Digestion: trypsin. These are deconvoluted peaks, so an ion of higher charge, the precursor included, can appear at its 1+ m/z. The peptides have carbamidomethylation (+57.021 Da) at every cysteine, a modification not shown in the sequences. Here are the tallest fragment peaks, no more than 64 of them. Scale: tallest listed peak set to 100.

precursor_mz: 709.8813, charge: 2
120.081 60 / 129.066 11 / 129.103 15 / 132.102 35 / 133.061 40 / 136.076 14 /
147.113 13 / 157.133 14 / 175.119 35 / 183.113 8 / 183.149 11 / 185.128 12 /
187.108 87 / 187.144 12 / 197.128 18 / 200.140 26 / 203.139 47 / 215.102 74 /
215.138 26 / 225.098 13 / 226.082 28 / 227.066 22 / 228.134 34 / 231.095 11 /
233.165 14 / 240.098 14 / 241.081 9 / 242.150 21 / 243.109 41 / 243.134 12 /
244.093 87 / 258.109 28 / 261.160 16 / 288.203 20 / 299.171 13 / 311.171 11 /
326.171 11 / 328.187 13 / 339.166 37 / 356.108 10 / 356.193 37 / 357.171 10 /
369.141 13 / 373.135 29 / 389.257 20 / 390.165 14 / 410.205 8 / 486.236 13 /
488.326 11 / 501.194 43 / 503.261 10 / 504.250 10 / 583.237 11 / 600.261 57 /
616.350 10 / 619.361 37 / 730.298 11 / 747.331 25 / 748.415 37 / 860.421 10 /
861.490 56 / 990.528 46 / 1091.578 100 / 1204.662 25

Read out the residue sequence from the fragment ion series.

Neutral precursor mass: 1417.748 Da, from m/z 709.8813 at charge 2+.

y ladder, read from the C-terminal end, beginning with water plus a proton (19.018):
y1 175.119: +156.101 = R
y2 288.203: +113.084 = L/I
y3 389.257: +101.054 = T
y4 488.326: +99.069 = V
y5 619.361: +131.035 = M
y7 861.490: +242.129 = tentatively E + L/I, or K + N, order unknown
y8 990.528: +129.038 = E
y9 1091.578: +101.050 = T
y10 1204.662: +113.084 = L/I
Last y ion to MH+: 214.09 = tentatively D + V, order unknown

b series | from N-terminus | start H+ (1.007):
b2 215.102: +214.095 = tentatively D + V, order unknown
b3 328.187: +113.085 = L/I

Result: [214.095 Da]LTE[242.129 Da]MVTLR, incomplete where a mass is shown. Leu and Ile weigh the same, so both are written L.

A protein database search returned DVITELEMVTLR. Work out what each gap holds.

The gap of 214.095 is DV, calculated 214.095.
The gap of 242.129 is LE, calculated 242.127.
Calculated mass 1417.749 Da; observed 1417.748 Da.

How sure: 99%
Peak identities:
175.119,y1
187.108,a2
215.102,b2
288.203,y2
328.187,b3
389.257,y3
488.326,y4
619.361,y5
861.490,y7
990.528,y8
1091.578,y9
1204.662,y10